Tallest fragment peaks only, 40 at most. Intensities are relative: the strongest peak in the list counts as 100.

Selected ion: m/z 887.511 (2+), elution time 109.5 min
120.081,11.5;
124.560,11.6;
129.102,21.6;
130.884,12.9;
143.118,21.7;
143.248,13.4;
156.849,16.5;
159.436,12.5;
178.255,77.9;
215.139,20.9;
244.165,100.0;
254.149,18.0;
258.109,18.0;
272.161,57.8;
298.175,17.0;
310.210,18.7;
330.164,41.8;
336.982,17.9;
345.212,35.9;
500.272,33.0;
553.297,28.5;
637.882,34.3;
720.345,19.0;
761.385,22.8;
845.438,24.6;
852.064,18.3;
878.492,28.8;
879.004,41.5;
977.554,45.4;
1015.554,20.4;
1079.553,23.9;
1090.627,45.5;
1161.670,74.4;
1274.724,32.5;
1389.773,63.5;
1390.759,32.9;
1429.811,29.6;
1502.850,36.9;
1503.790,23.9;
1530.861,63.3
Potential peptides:
1. GITIDIALWK[+42.0470]FETPK (confidence 85%)
Mods: trimethylation on K10
Backbone bonds with an ion: 8 of 14
Measured neutral mass: 1773.007 Da
Peak assignments:
| m/z | ion |
|---|---|
| 120.081 | imm. F |
| 129.102 | y1-H2O |
| 143.118 | a2 |
| 215.139 | internal-IT |
| 244.165 | y2 |
| 254.149 | b3-H2O |
| 272.161 | b3 |
| 330.164 | internal-TID |
| 345.212 | y3 |
| 500.272 | b5 |
| 637.882 | y10++ |
| 878.492 | precursor-H2O++ |
| 879.004 | precursor-NH3++ |
| 977.554 | y7 |
| 1090.627 | y8 |
| 1161.670 | y9 |
| 1389.773 | y11 |
| 1429.811 | b12 |
| 1502.850 | y12 |
| 1530.861 | b13 |

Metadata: Recorded for this sample: organism: Saccharomyces cerevisiae. For digestion, trypsin was used. Frag. method: HCD.